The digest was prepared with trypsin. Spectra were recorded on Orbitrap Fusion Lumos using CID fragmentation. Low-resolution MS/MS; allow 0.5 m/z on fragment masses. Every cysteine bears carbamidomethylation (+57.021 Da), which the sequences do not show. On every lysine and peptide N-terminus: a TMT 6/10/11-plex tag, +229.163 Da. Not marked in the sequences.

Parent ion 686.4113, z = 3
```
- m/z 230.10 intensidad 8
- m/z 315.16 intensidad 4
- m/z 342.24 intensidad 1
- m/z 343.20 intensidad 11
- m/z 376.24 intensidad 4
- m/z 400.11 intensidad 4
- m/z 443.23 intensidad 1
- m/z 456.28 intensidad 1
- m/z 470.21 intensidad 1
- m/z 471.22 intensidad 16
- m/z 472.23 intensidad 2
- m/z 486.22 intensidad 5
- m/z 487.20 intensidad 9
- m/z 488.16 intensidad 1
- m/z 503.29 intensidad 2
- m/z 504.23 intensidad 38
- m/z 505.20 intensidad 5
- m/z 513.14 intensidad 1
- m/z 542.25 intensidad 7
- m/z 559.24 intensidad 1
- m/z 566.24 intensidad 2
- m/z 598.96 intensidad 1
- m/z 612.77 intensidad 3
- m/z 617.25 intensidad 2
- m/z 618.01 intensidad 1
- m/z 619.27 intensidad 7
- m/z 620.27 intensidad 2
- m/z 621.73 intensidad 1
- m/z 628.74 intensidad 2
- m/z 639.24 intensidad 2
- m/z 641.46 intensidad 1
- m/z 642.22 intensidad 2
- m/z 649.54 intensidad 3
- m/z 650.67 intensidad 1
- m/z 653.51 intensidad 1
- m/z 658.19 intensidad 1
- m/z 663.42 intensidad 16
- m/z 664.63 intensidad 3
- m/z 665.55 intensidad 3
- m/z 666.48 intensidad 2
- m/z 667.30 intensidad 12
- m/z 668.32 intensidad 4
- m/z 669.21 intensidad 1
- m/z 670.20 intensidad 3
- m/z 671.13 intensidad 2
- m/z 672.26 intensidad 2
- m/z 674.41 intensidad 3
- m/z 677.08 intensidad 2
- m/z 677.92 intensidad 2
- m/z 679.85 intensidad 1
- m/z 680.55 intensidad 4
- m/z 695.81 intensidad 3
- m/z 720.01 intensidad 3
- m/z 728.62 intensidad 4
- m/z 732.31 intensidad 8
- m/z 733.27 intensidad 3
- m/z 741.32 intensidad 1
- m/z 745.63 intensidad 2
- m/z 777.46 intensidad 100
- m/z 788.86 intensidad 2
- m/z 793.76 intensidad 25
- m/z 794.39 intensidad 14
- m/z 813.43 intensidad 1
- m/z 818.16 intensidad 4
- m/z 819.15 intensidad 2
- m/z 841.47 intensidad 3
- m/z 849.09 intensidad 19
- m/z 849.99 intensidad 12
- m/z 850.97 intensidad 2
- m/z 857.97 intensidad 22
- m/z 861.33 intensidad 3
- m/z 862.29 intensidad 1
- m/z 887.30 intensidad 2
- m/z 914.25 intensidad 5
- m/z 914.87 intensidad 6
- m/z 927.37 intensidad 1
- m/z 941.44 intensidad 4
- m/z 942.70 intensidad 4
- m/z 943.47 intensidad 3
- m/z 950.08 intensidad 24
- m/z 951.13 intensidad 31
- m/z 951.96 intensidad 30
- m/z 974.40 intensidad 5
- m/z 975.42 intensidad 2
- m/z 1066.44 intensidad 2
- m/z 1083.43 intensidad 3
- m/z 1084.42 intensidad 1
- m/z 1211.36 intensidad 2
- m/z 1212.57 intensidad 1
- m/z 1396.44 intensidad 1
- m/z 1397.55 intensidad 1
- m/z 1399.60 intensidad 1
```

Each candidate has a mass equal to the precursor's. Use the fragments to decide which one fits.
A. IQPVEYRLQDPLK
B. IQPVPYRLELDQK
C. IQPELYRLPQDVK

Selected: B, IQPVPYRLELDQK. Tally of matched b and y ions: 11 for A, 23 for B and 11 for C.

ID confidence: 99%
Assignments:
m/z 376.24: y1 +K
m/z 504.23: y2 +Q
m/z 619.27: y3 +D
m/z 732.31: y4 +L
m/z 861.33: y5 +E
m/z 974.40: y6 +L
m/z 695.81: y9^2+ +PYR
m/z 793.76: y11^2+ +PV
m/z 857.97: y12^2+ +Q
m/z 343.20: b1 +I
m/z 471.22: b2 +Q
m/z 667.30: b4 +PV
m/z 1083.43: b7 +PYR
m/z 542.25: b7^2+
m/z 663.42: b9^2+ +LE
m/z 720.01: b10^2+ +L
m/z 777.46: b11^2+ +D
m/z 841.47: b12^2+ +Q
m/z 486.22: y2-H2O
m/z 487.20: y2-NH3
m/z 849.09: y12-H2O^2+
m/z 315.16: a1
m/z 472.23: b2 13C
m/z 488.16: y2-NH3 13C
m/z 505.20: y2 13C
m/z 620.27: y3 13C
m/z 668.32: b4 13C
m/z 733.27: y4 13C
m/z 862.29: y5 13C
m/z 975.42: y6 13C
m/z 1084.42: b7 13C